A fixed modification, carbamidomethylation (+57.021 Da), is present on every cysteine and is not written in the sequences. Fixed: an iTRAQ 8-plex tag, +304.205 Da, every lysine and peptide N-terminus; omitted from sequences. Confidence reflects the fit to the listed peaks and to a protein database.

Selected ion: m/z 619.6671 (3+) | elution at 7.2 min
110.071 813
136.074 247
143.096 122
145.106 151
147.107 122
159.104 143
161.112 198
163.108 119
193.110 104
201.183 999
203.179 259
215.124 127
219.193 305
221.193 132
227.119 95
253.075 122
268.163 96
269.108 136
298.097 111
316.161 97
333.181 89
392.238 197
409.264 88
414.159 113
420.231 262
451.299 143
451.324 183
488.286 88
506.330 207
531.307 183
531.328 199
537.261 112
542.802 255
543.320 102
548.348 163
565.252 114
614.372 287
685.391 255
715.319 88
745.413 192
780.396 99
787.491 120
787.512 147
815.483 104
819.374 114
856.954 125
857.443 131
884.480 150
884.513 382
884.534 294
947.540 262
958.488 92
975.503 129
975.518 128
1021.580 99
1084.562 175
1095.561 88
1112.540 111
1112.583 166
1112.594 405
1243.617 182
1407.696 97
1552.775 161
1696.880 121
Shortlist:
#1 SRPGLCHMYK (prob. 99%)
Calculated monoisotopic mass: 1856.0011 Da | Explained intensity: 32% | Cleavages seen: 7 of 9 | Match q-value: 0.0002 | From protein: Myelin basic protein (Mbp, P02688) | Protein positions: 76-85 | Observed mass: 1855.979 Da
Fragment ions: {"H immonium": 110.07, "Y immonium": 136.07, "internal-PGL": 268.16, "b1": 392.24, "y1": 451.32, "b2-NH3": 531.31, "b2": 548.35, "internal-PGLCH": 565.25, "y2": 614.37, "b4-NH3": 685.39, "y3": 745.41, "b5": 815.48, "b6-NH3": 958.49, "b6": 975.52, "b7-NH3": 1095.56, "b7": 1112.59, "b8": 1243.62}

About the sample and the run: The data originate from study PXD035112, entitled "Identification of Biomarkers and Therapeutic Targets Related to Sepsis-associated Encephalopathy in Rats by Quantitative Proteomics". Sample species: Rattus norvegicus. Sample details: strain: Sprague-Dawley; material: whole brain tissue; time: 24 h after surgery; mixed groups: cecal ligation and puncture sepsis and sham surgery. Digestion of the proteins employed trypsin. The mass spectrometer was TripleTOF 5600.